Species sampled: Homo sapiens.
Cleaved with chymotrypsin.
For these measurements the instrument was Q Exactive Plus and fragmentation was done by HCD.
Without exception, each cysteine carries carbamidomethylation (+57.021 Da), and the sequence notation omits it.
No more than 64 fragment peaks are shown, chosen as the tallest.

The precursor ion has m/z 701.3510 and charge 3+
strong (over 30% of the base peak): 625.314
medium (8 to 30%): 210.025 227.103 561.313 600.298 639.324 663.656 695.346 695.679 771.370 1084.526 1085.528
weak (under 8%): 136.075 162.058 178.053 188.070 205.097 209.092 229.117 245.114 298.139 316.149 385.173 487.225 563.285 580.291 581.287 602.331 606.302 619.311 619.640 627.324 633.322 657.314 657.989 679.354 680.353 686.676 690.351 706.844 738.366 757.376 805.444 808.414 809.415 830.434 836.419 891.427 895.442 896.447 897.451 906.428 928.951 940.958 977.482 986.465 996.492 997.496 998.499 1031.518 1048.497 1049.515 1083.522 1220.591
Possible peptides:
1) IDGQGRPRTSQSEETRVW, probability 90%
PTMs: none | Chemical formula: C87H140N30O31 | Error: +0.5 ppm | Share of listed intensity explained: 51% | Bonds covered: 8 of 17
Identified fragments:
205.097,y1
561.313,y4
690.351,y5
906.428,y7
738.366,y12^2
606.302,y15^3
625.314,y16^3
663.656,y17^3
229.117,b2
627.324,b6
706.844,b13^2
771.370,b14^2
836.419,y14-NH3^2
928.951,y16-NH3^2
986.465,y17-NH3^2
633.322,b12-H2O^2
891.427,b16-NH3^2
940.958,b17-NH3^2
695.346,prec-H2O^3
695.679,prec-NH3^3